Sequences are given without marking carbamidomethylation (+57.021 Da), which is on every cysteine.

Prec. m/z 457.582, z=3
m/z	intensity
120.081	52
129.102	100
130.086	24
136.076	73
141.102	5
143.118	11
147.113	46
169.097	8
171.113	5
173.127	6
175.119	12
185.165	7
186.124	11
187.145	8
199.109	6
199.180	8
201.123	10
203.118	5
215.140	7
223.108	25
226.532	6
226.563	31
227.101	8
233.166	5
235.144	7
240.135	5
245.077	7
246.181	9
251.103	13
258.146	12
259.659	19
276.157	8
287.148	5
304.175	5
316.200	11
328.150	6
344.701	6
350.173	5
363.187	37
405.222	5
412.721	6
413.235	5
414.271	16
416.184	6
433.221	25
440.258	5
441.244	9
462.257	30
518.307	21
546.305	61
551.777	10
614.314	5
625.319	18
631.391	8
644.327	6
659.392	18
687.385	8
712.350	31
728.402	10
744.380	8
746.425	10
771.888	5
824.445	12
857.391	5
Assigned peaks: 147.113: y1 +K, 276.157: y2 +E, 363.187: y3 +S, 462.257: y4 +V, 625.319: y5 +Y, 712.350: y6 +S, 304.175: b2 +FR, 433.221: b3 +E, 546.305: b4 +L, 659.392: b5 +I, 746.425: b6 +S, 129.102: y1-H2O, 130.086: y1-NH3, 258.146: y2-H2O, 287.148: b2-NH3, 728.402: b6-H2O, 405.222: a3, 518.307: a4, 631.391: a5, 173.127: int IS-CO, 201.123: int IS, 223.108: int SY-CO, 251.103: int SY, 350.173: int SYV, 120.081: Imm-F, 136.076: Imm-Y
Best hit: FRELISYVSEK [confident, 99%]
Calculated monoisotopic mass: 1369.7242 Da
Matched intensity: 67%
Bond coverage: 9 of 10
From protein: ABC-type multidrug transport system, ATPase component (Ferpe_1610, H9UDS6)
Protein positions: 75-85
Taxon: Fervidobacterium pennivorans
Stretches of unproven order: F1-R2

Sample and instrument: The origin of the sample is Fervidobacterium pennivorans DSM 9078. Sample details: strain: DSM 9078; genome: CP003260. Protease: trypsin. Note that the instrument was Orbitrap Exploris 480.